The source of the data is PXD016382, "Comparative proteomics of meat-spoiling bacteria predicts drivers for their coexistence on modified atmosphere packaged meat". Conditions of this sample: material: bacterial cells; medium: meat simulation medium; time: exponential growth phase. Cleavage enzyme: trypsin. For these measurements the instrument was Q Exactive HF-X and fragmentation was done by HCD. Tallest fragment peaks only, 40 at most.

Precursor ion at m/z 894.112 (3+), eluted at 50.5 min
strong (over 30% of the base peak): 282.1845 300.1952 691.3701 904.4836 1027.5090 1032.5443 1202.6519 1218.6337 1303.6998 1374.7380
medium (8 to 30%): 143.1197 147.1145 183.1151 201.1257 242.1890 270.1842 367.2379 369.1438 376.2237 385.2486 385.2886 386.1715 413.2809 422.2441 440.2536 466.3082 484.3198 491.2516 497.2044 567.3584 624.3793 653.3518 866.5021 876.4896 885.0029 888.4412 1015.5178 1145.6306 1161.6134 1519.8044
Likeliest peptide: QEQQIPDQTEFVYGHYASVEALK - tentative, 60%
Ion assignments:
ion	m/z
y1	147.1145
y18(2+)	1027.5090
b3	386.1715
b3-NH3	369.1438
b4-NH3	497.2044
p-NH3(3+)	888.4412